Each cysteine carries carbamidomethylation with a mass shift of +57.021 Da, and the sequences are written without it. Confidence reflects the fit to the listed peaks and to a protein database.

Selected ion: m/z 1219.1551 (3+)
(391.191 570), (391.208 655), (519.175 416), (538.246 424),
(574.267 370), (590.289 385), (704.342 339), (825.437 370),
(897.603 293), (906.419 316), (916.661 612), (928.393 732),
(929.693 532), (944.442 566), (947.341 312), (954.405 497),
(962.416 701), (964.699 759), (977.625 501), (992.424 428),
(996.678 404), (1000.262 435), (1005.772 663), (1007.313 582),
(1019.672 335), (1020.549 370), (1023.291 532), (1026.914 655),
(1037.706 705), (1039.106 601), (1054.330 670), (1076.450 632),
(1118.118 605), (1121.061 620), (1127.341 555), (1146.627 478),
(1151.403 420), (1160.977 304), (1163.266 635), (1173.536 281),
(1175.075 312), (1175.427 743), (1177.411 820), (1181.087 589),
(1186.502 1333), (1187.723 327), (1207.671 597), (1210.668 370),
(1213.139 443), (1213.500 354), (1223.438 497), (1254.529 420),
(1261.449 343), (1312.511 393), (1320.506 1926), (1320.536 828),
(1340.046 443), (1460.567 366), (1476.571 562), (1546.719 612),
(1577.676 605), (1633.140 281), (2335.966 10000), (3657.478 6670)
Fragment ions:
y3 391.191
int MEEE 519.175
y5 590.289
y6 704.342
y19++ 1076.450
parent-H3PO4+++ 1186.502
parent-H2O+++ 1213.139
parent-NH3+++ 1213.500
b13 1320.506
b17-H3PO4 1577.676
y21 2335.966
Sequence: QEPEVNGGS(ph)GDAVPSGNEVSENMEEEAENQAESR (confidence 60%)

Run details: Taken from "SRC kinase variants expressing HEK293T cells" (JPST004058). The sample comes from Homo sapiens. Lysate digested with EasyPep Mini kit; phosphopeptides enriched with High-Select TiO2 kit; LC-MS/MS. Recorded for this sample: strain: HEK293T; material: cell lysate; extract: TiO2 phosphopeptide enrichment. The proteins underwent trypsin digestion.